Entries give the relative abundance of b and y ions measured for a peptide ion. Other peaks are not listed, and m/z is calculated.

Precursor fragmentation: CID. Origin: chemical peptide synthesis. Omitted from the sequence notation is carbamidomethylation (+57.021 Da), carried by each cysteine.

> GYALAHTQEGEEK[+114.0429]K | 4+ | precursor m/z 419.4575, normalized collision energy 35
221.092 / 80 = b2
292.129 / 30 = b3
400.527 / 90 = y9^3
405.213 / 80 = b4
461.900 / 150 = y11^3
486.233 / 1000 = b9^2
514.743 / 10 = b10^2
579.265 / 10 = b11^2
635.805 / 20 = y10^2

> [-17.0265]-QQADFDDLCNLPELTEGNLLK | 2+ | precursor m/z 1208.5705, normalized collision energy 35
426.162 / 20 = b4
544.345 / 40 = y5
573.230 / 50 = b5
673.388 / 50 = y6
688.257 / 20 = b6
774.436 / 120 = y7
803.284 / 70 = b7
887.520 / 60 = y8
916.368 / 90 = b8
995.993 / 30 = y17^2
1016.562 / 10 = y9
1053.507 / 40 = y18^2
1076.399 / 30 = b9
1089.025 / 50 = y19^2
1113.615 / 1000 = y10
1190.442 / 50 = b10
1226.699 / 90 = y11
1303.526 / 1000 = b11
1340.742 / 90 = y12
1500.773 / 100 = y13
1613.857 / 20 = y14
1642.705 / 40 = b14
1728.884 / 20 = y15
1743.753 / 20 = b15
1843.911 / 10 = y16

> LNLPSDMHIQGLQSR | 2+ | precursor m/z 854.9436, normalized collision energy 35
262.151 / 10 = y2
341.218 / 20 = b3
390.210 / 40 = y3
469.762 / 10 = y8^2
503.294 / 20 = y4
535.282 / 30 = y9^2
560.315 / 200 = y5
592.796 / 30 = y10^2
636.312 / 30 = y11^2
640.330 / 40 = b6
684.838 / 1000 = y12^2
688.374 / 280 = y6
741.380 / 360 = y13^2
771.371 / 30 = b7
798.402 / 60 = y14^2
801.458 / 200 = y7
908.429 / 100 = b8
938.517 / 210 = y8
1021.514 / 150 = b9
1069.557 / 220 = y9
1149.572 / 110 = b10
1184.584 / 50 = y10
1206.594 / 10 = b11
1271.616 / 50 = y11
1319.678 / 50 = b12
1368.669 / 280 = y12
1447.736 / 30 = b13
1481.753 / 10 = y13
1534.768 / 10 = b14

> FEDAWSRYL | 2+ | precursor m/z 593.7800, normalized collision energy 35
277.118 / 217 = b2
295.165 / 109 = y2
392.145 / 196 = b3
446.701 / 22 = b7^2
451.266 / 130 = y3
455.725 / 22 = y7^2
463.182 / 217 = b4
520.246 / 109 = y8^2
528.233 / 391 = b8^2
538.298 / 1000 = y4
649.262 / 196 = b5
724.378 / 522 = y5
736.294 / 43 = b6
795.415 / 152 = y6
892.395 / 304 = b7
910.442 / 652 = y7
1039.484 / 22 = y8
1055.458 / 87 = b8